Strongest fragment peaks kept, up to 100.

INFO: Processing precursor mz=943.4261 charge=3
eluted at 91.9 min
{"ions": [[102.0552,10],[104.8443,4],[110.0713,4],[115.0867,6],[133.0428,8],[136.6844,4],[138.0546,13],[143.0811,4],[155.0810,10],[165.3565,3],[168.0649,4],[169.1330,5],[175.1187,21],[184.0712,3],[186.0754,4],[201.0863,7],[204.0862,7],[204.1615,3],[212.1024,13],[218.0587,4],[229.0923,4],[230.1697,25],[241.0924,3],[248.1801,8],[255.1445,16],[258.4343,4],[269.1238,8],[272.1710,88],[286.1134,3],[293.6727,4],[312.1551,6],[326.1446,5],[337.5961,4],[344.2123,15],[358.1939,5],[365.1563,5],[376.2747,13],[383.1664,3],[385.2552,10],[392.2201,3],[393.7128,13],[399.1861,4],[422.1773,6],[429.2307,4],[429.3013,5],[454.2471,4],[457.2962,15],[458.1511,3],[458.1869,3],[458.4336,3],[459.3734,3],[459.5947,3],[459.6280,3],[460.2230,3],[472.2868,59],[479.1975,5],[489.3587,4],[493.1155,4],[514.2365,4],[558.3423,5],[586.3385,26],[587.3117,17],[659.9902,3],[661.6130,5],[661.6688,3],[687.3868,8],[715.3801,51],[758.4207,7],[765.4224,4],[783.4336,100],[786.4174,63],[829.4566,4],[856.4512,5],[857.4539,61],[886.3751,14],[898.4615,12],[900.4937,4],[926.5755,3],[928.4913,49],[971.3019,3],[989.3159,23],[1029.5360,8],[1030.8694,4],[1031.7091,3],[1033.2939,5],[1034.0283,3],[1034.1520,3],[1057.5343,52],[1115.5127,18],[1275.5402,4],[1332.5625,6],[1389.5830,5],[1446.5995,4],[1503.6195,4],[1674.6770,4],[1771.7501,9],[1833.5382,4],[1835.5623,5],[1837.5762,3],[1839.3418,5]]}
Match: (+229.16)-NLEEAAAEPGGGGGGGC(+57.02)GC(+57.02)DPVDSIPR
Conf.: near certain, 99%
Formula: C111[13C]4H183N34[15N]O44S2
Calculated monoisotopic mass: 2827.2704 Da
Cleavages seen: 22 of 26
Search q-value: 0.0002
Source protein: Inner nuclear membrane protein Man1 (Lemd3, Q9WU40)
Precursor neutral mass: 2827.256 Da
Residues whose order the peaks leave open: G18-C19, P21-V22
Ions assigned: 783.4336 [y7]; 272.1710 [y2]; 786.4174 [b5]; 857.4539 [b6]; 472.2868 [y4]; 1057.5343 [b8]; 715.3801 [b4]; 928.4913 [b7]; 586.3385 [b3]; 230.1697 [whole tag]; 175.1187 [y1]; 1115.5127 [y10]; 587.3117 [y5]; 255.1445 [y2-NH3]; 344.2123 [b1]; 457.2962 [b2]; 886.3751 [y19++]; 212.1024 [internal-PGG]; 898.4615 [y8]; 102.0552 [imm. E]; 385.2552 [y3]; 155.0810 [internal-PG]; 1771.7501 [y19]; 269.1238 [internal-PGGG]; 133.0428 [imm. C(cam)]; 1029.5360 [a8]; 687.3868 [a4]; 201.0863 [internal-EA]; 758.4207 [a5]; 1332.5625 [y12]; 312.1551 [internal-DPV]; 115.0867 [internal-AA-CO]; 326.1446 [internal-PGGGG]; 558.3423 [a3]; 429.3013 [a2]; 1389.5830 [y13]; 218.0587 [internal-GC(+57.02)]; 829.4566 [a6]; 493.1155 [internal-C(+57.02)GC(+57.02)D]; 1446.5995 [y14]; 1275.5402 [y11]; 900.4937 [a7]; 765.4224 [y7-H2O]; 399.1861 [internal-PVDS]; 229.0923 [internal-GGGG]; 143.0811 [internal-AA]; 1674.6770 [y18]; 1503.6195 [y15]; 383.1664 [internal-PGGGGG]; 392.2201 [y7++]

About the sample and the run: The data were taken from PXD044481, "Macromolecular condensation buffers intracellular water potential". The biological source of the sample is Mus musculus. Recorded for this sample: material: primary lung fibroblasts; tmt channels: control, hypoosmotic, hyperosmotic, low temperature, high temperature (duplicates) mixed in one run. The digesting enzyme was trypsin. Instrument: Q Exactive, HCD.